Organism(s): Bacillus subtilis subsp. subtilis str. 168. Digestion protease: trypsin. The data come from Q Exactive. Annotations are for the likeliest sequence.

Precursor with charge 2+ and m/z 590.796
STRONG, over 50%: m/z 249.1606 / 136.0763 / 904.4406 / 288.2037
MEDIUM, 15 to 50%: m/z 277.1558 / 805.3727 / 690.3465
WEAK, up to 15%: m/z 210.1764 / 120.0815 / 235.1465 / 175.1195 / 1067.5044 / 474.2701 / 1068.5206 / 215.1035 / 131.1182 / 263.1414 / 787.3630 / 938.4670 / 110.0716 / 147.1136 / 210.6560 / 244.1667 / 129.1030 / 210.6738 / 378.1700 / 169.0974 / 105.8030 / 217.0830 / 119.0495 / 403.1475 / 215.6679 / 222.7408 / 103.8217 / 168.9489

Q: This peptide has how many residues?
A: A total of 10 residues.

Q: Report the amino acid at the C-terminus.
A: Arginine (R).

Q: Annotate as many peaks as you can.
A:
| m/z | ion |
|---|---|
| 175.1195 | y1 +R |
| 288.2037 | y2 +L |
| 474.2701 | y4 +AD |
| 690.3465 | y6 +TD |
| 805.3727 | y7 +D |
| 904.4406 | y8 +V |
| 1067.5044 | y9 +Y |
| 277.1558 | b2 +LY |
| 787.3630 | y7-H2O |
| 249.1606 | a2 |
| 215.1035 | VD internal |
| 217.0830 | DT internal |
| 235.1465 | YV-CO internal |
| 263.1414 | YV internal |
| 378.1700 | YVD internal |
| 403.1475 | DTDA internal |
| 136.0763 | imm. Y |

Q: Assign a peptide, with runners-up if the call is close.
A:
1. LYVDTDADLR (confidence 99%)

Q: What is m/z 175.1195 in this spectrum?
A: You are looking at y1 at m/z 175.1195, which corresponds to the last residue (R), charge 1+.

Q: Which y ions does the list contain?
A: y1, y2, y4, y6, y7, y8 and y9.

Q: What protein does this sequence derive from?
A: Uridine kinase (udk, O32033), residues 129 to 138.